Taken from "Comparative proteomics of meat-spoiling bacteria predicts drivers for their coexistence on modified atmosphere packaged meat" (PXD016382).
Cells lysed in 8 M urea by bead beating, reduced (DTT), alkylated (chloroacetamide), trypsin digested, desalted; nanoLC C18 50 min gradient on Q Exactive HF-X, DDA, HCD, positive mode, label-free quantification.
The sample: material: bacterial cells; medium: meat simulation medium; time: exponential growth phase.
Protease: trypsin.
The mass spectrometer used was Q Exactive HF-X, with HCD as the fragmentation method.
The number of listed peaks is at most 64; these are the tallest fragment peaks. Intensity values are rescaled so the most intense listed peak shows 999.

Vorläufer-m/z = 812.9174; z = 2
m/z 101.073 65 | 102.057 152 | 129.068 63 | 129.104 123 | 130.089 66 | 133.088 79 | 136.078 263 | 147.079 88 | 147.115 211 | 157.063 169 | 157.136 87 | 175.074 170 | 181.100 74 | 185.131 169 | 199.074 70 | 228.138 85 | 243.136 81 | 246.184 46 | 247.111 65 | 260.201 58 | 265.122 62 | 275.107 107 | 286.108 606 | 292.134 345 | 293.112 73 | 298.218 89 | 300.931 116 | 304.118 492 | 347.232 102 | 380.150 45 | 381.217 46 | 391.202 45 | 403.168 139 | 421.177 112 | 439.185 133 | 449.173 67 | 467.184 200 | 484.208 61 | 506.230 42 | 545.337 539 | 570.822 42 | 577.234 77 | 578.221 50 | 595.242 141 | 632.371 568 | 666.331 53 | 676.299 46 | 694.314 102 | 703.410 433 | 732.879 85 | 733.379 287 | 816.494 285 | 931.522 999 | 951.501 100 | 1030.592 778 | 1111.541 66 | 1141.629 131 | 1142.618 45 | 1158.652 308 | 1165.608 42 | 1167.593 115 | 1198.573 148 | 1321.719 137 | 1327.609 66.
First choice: SSEYQVDLASPTSIK
Reliability: 99%
Monoisotopic mass: 1623.7992 Da | Error: +13.0 ppm | Share of listed intensity explained: 81% | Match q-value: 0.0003 | Neutral mass: 1623.820 Da | Stretches of unproven order: P11-T12
Ions assigned:
* 101.07 = imm(Q)
* 102.06 = imm(E)
* 129.10 = y1-H2O
* 130.09 = y1-NH3
* 136.08 = imm(Y)
* 147.08 = a2
* 147.12 = y1
* 157.06 = b2-H2O
* 157.14 = LA-CO internal
* 175.07 = b2
* 185.13 = LA internal
* 228.14 = QV internal
* 260.20 = y2
* 286.11 = b3-H2O
* 292.13 = YQ internal
* 304.12 = b3
* 347.23 = y3
* 380.15 = SEY internal
* 391.20 = YQV internal
* 403.17 = EYQ-H2O internal
* 421.18 = EYQ internal
* 439.19 = a4
* 449.17 = b4-H2O
* 467.18 = b4
* 506.23 = YQVD internal
* 545.34 = y5
* 570.82 = y11-H2O²⁺
* 577.23 = b5-H2O
* 578.22 = b5-NH3
* 595.24 = b5
* 632.37 = y6
* 676.30 = b6-H2O
* 694.31 = b6
* 703.41 = y7
* 816.49 = y8
* 931.52 = y9
* 1030.59 = y10
* 1141.63 = y11-NH3
* 1158.65 = y11
* 1321.72 = y12